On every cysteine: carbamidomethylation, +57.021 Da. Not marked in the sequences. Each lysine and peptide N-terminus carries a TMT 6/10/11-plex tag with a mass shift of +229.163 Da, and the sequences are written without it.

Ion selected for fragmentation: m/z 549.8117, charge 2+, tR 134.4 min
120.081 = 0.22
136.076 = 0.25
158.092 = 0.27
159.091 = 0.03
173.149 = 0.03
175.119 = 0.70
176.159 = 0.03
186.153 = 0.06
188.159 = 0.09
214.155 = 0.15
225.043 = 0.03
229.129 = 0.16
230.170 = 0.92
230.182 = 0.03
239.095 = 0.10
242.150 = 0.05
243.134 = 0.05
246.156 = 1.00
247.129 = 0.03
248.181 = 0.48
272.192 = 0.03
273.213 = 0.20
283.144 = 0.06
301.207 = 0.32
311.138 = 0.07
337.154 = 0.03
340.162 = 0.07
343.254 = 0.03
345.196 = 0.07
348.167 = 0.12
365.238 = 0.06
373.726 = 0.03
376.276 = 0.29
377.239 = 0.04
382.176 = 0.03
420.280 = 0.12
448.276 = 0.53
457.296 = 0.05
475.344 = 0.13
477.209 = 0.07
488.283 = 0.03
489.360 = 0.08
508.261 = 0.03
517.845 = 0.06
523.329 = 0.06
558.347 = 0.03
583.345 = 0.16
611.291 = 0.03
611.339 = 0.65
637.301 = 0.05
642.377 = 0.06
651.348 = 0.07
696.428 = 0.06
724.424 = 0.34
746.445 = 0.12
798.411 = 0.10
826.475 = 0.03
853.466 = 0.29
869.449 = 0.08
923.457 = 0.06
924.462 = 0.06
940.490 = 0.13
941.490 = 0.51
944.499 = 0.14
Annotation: 175.119 (y1), 246.156 (y2), 488.283 (y4), 651.348 (y5), 798.411 (y6), 301.207 (b1), 448.276 (b2), 611.339 (b3), 724.424 (b4), 853.466 (b5), 158.092 (y1-NH3), 229.129 (y2-NH3), 273.213 (a1), 420.280 (a2), 583.345 (a3), 696.428 (a4), 243.134 (internal LE), 283.144 (internal FY-CO), 311.138 (internal FY), 120.081 (imm F), 136.076 (imm Y), 230.170 (intact tag)
Top candidate: AFYLEAR
Probability: 99%
PTMs: only the fixed ones
Calculated mass: 1097.6072 Da
Error: +1.5 ppm
Share of listed intensity explained: 64%
Bond coverage: 6 of 6
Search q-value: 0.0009
From protein: Protein THEM6 (THEM6, Q8WUY1)
Residues: 130-136
Measured neutral mass: 1097.609 Da
Stretches of unproven order: none

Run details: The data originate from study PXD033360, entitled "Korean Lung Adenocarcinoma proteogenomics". The sample analysed here came from Homo sapiens. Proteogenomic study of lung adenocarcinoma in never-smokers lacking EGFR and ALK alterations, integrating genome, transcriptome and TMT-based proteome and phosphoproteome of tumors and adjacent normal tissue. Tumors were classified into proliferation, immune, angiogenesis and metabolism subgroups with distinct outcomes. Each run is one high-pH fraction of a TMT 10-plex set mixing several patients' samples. Conditions of this sample: material: lung tissue; clinical group: never-smoker lung adenocarcinoma without EGFR or ALK alteration; extract: tryptic peptides, high-pH reversed-phase fraction, global proteome; fraction: 7. The proteins were cleaved with trypsin. Setup: Q Exactive, HCD.